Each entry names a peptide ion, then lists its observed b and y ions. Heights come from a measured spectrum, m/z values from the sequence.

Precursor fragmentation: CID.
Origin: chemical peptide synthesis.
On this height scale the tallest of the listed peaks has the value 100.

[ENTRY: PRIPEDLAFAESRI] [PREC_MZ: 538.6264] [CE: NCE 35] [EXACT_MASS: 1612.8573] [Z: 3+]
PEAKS
184.126;0.1 (b3++),188.121;0.1 (y3++),254.161;0.6 (b2+),288.161;6.3 (y5++),288.203;6.3 (y2+)
297.174;1.6 (b5++),354.687;5.8 (b6++),361.695;34.2 (y6++),367.245;1.2 (b3+),375.235;13.4 (y3+)
397.214;8.5 (y7++),411.229;12.2 (b7++),446.748;45.7 (b8++),453.756;3.2 (y8++),464.298;3.2 (b4+)
504.278;42.4 (y4+),511.269;7.5 (y9++),555.801;48.4 (b10++),575.315;45.4 (y5+),593.341;2.7 (b5+)
620.322;25.2 (b11++),624.317;0.5 (y11++),663.838;7.4 (b12++),680.859;0.4 (y12++),708.367;5.2 (b6+)
722.383;36.1 (y6+),741.889;100.0 (b13++),793.420;6.7 (y7+),821.452;8.9 (b7+),892.489;24.0 (b8+)
906.504;0.3 (y8+),1021.531;0.3 (y9+),1039.557;1.5 (b9+),1110.594;0.1 (b10+)

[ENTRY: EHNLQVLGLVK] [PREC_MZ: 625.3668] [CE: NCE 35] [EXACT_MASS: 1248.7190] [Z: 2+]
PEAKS
246.181;9.5 (y2+),267.109;21.2 (b2+),314.723;0.1 (y6++),359.265;4.0 (y3+),361.185;0.1 (b6++)
378.753;0.2 (y7++),381.152;9.3 (b3+),416.287;35.3 (y4+),417.727;4.0 (b7++),446.238;1.4 (b8++)
494.236;11.2 (b4+),502.780;2.5 (b9++),529.371;33.6 (y5+),552.314;1.9 (b10++),560.846;24.6 (y10++)
622.294;0.1 (b5+),628.439;9.8 (y6+),721.363;6.4 (b6+),756.498;66.2 (y7+),834.447;11.5 (b7+)
869.582;34.3 (y8+),891.468;3.6 (b8+),983.625;100.0 (y9+),1004.552;8.6 (b9+),1103.621;10.6 (b10+)
1120.684;0.1 (y10+)

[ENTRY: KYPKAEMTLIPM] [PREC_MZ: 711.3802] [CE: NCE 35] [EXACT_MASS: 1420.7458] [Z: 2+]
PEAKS
247.111;33.5 (y2+),292.166;2.0 (b2+),359.200;0.1 (b6++),360.195;2.0 (y3+),389.218;0.2 (b3+)
473.279;0.2 (y4+),475.244;0.2 (b8++),517.275;0.9 (y9++),517.313;0.9 (b4+),531.786;2.1 (b9++)
565.801;0.5 (y10++),574.327;3.9 (y5+),588.328;13.8 (b10++),588.350;13.8 (b5+),636.855;4.9 (b11++)
647.333;2.5 (y11++),705.367;0.1 (y6+),717.393;0.6 (b6+),834.410;0.5 (y7+),848.433;1.9 (b7+)
905.447;0.5 (y8+),949.481;1.0 (b8+),1033.542;0.1 (y9+),1062.565;4.8 (b9+),1130.595;3.8 (y10+)
1175.649;100.0 (b10+),1272.702;0.1 (b11+),1293.658;1.7 (y11+)

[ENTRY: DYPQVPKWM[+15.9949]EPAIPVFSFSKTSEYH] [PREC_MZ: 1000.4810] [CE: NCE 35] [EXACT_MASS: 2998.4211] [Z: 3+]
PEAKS
279.098;0.1 (b2+),318.635;0.2 (y5++),319.140;7.0 (y2+),376.150;0.8 (b3+),382.682;0.5 (y6++)
414.716;0.8 (b7++),426.198;0.6 (y7++),448.183;1.6 (y3+),499.733;0.8 (y8++),504.209;7.6 (b4+)
535.215;3.7 (y4+),543.249;2.6 (y9++),603.277;26.7 (b5+),616.783;7.9 (y10++),636.262;8.9 (y5+)
645.795;1.5 (b10++),666.317;2.1 (y11++),694.321;2.5 (b11++),700.330;1.5 (b6+),714.843;54.5 (y12++)
729.840;16.8 (b12++),764.357;9.3 (y6+),786.382;15.3 (b13++),806.904;0.5 (y14++),828.425;2.9 (b7+)
834.908;1.7 (b14++),851.389;15.0 (y7+),884.442;5.5 (b15++),957.977;3.3 (b16++),998.458;0.2 (y8+)
1001.493;0.2 (b17++),1014.504;3.6 (b8+),1075.027;0.9 (b18++),1085.490;20.3 (y9+),1086.509;21.8 (y18++)
1118.543;2.1 (b19++),1161.540;3.0 (b9+),1182.590;1.7 (b20++),1232.558;20.9 (y10+),1248.617;11.3 (y21++)
1276.630;4.3 (b22++),1290.582;14.4 (b10+),1312.646;3.1 (y22++),1331.627;6.4 (y11+),1361.173;3.3 (y23++)
1387.635;1.2 (b11+),1428.679;100.0 (y12+),1442.704;0.9 (y24++),1458.672;6.9 (b12+),1541.763;1.7 (y13+)
1571.756;26.5 (b13+),1612.801;0.7 (y14+),1668.809;0.2 (b14+),1709.853;2.0 (y15+),1767.877;1.2 (b15+)
1838.896;0.2 (y16+),1914.946;0.5 (b16+),1985.931;0.1 (y17+)

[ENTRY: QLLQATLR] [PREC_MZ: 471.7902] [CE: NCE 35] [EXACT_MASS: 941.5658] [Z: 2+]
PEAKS
175.119;19.2 (y1+),230.648;2.8 (y4++),242.150;44.1 (b2+),288.203;36.4 (y2+),294.677;27.4 (y5++)
351.219;29.7 (y6++),355.234;19.1 (b3+),389.251;56.8 (y3+),460.288;100.0 (y4+),483.293;3.4 (b4+)
554.330;11.0 (b5+),588.346;43.9 (y5+),655.377;2.5 (b6+),701.430;38.4 (y6+),768.461;9.3 (b7+)
814.515;5.2 (y7+)

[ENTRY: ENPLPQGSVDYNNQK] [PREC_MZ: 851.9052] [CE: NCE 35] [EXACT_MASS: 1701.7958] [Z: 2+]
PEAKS
244.093;0.8 (b2+),275.171;0.4 (y2+),341.146;1.6 (b3+),389.214;1.4 (y3+),454.230;11.0 (b4+)
503.257;3.9 (y4+),551.282;0.5 (b5+),576.768;0.2 (y10++),625.294;53.6 (y11++),666.321;8.5 (y5+)
679.341;1.5 (b6+),681.836;0.9 (y12++),730.362;81.4 (y13++),736.362;0.7 (b7+),781.348;13.6 (y6+)
787.384;2.8 (y14++),823.394;1.7 (b8+),880.416;5.3 (y7+),922.463;2.7 (b9+),967.448;4.5 (y8+)
1024.469;13.6 (y9+),1037.490;2.9 (b10+),1152.528;2.1 (y10+),1200.553;1.5 (b11+),1249.581;100.0 (y11+)
1314.596;0.9 (b12+),1362.665;1.3 (y12+),1428.639;0.3 (b13+),1459.718;1.6 (y13+),1556.698;0.9 (b14+)

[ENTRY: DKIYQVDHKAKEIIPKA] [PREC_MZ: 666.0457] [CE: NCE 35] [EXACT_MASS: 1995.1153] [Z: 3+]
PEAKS
218.150;2.7 (y2+),244.129;8.7 (b2+),271.189;1.0 (y5++),315.203;19.0 (y3+),357.213;8.2 (b3+)
374.205;2.0 (b6++),428.287;4.6 (y4+),435.276;4.5 (y8++),499.324;6.2 (y9++),500.248;5.2 (b8++)
520.277;8.7 (b4+),541.371;9.6 (y5+),564.296;20.3 (b9++),567.853;38.3 (y10++),625.367;15.8 (y11++)
648.335;100.0 (b5+),670.413;3.2 (y6+),674.901;2.5 (y12++),728.383;5.7 (b12++),738.930;6.5 (y13++)
747.404;8.2 (b6+),784.925;15.8 (b13++),798.508;5.2 (y7+),820.462;42.8 (y14++),841.467;75.8 (b14++)
862.430;21.5 (b7+),869.545;9.3 (y8+),877.004;30.2 (y15++),889.994;15.2 (b15++),941.051;4.4 (y16++)
997.640;2.8 (y9+),999.489;3.3 (b8+),1127.584;2.6 (b9+),1134.699;2.5 (y10+),1198.621;0.6 (b10+)
1249.726;0.2 (y11+),1326.716;2.5 (b11+)

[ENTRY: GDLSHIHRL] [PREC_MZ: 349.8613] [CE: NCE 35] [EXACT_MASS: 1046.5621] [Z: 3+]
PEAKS
132.102;0.2 (y1+),173.056;13.8 (b2+),213.135;0.4 (y3++),269.677;1.8 (y4++),286.140;2.3 (b3+)
288.203;0.9 (y2+),312.161;1.4 (b6++),338.206;17.7 (y5++),373.172;1.9 (b4+),380.690;0.3 (b7++)
381.722;51.4 (y6++),425.262;2.5 (y3+),438.264;100.0 (y7++),458.741;0.9 (b8++),495.778;4.3 (y8++)
510.231;0.3 (b5+),538.346;1.4 (y4+),623.315;0.1 (b6+),675.405;0.1 (y5+),760.374;0.1 (b7+)
762.437;0.1 (y6+)

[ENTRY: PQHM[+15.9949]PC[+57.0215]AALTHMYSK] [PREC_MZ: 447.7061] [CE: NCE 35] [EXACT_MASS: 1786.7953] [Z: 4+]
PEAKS
147.113;8.0 (y1+),182.092;1.5 (b3++),199.108;7.5 (y3++),226.119;6.9 (b2+),234.145;4.3 (y2+)
255.610;15.5 (b4++),304.136;2.7 (b5++),317.497;3.6 (y8+++),333.157;24.2 (y5++),341.176;4.0 (y9+++)
363.178;28.3 (b3+),383.681;10.3 (y6++),384.152;19.6 (b6++),394.520;5.8 (y10+++),397.208;22.8 (y3+)
419.670;22.8 (b7++),420.859;34.3 (b11+++),426.870;100.0 (y11+++),440.223;17.0 (y7++),455.189;16.1 (b8++)
464.539;14.7 (b12+++),475.882;54.2 (y12+++),510.213;20.6 (b4+),511.260;32.8 (y9++),511.731;32.8 (b9++)
521.569;26.0 (y13+++),528.249;38.0 (y4+),547.904;36.5 (b14+++),562.255;12.7 (b10++),564.255;7.2 (y14+++)
591.276;13.3 (y10++),607.266;7.2 (b5+),630.784;24.5 (b11++),639.802;48.3 (y11++),665.308;10.2 (y5+)
696.305;6.8 (b12++),713.320;4.5 (y12++),766.355;5.1 (y6+),767.296;4.5 (b6+),777.836;1.9 (b13++)
838.333;2.0 (b7+),879.439;1.0 (y7+),909.371;0.4 (b8+),950.476;0.7 (y8+),1021.514;1.1 (y9+)
1123.502;0.7 (b10+),1181.544;0.1 (y10+)

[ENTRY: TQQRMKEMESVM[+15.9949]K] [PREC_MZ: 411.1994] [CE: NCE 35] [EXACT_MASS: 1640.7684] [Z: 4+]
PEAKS
147.113;3.2 (y1+),197.112;1.7 (y3++),230.114;14.6 (b2+),240.628;5.8 (y4++),257.640;2.4 (b4++)
258.474;1.9 (b6+++),294.148;15.2 (y2+),301.489;12.2 (b7+++),305.149;1.0 (y5++),323.160;6.2 (b5++)
333.161;4.8 (y8+++),345.169;3.4 (b8+++),358.172;3.8 (b3+),376.841;7.7 (y9+++),387.208;11.3 (b6++)
388.183;20.3 (b9+++),393.217;35.1 (y3+),417.194;4.0 (b10+++),428.875;9.4 (y10+++),435.191;5.4 (y7++)
450.216;9.7 (b11+++),451.729;5.1 (b7++),471.561;100.0 (y11+++),480.249;42.9 (y4+),499.228;7.7 (b12+++)
499.238;7.7 (y8++),514.248;51.9 (y12+++),514.273;51.9 (b4+),517.250;20.0 (b8++),564.759;4.0 (y9++)
581.771;13.7 (b9++),609.291;6.9 (y5+),625.287;10.6 (b10++),642.809;0.8 (y10++),645.314;0.8 (b5+)
674.821;6.3 (b11++),706.838;0.3 (y11++),740.332;0.7 (y6+),748.339;0.1 (b12++),770.868;0.1 (y12++)
773.409;0.3 (b6+),869.374;0.5 (y7+),902.451;0.1 (b7+),997.469;0.1 (y8+),1033.492;0.1 (b8+)
1162.534;0.1 (b9+)

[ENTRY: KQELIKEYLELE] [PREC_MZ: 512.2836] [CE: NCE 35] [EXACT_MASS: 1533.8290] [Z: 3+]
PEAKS
148.060;2.7 (y1+),250.147;0.1 (b4++),257.161;0.2 (b2+),261.145;8.9 (y2+),306.689;0.3 (b5++)
370.737;0.3 (b6++),386.203;0.3 (b3+),390.187;1.4 (y3+),435.258;0.3 (b7++),462.240;0.9 (y7++)
499.287;1.2 (b4+),503.271;4.5 (y4+),516.790;0.2 (b8++),573.332;3.4 (b9++),575.324;0.1 (y9++)
612.372;7.2 (b5+),637.853;29.4 (b10++),639.845;0.4 (y10++),666.334;0.3 (y5+),694.395;100.0 (b11++)
740.466;0.1 (b6+),795.377;0.3 (y6+),869.509;0.1 (b7+),923.472;0.2 (y7+),1032.572;0.1 (b8+)
1036.556;0.1 (y8+),1145.656;0.1 (b9+)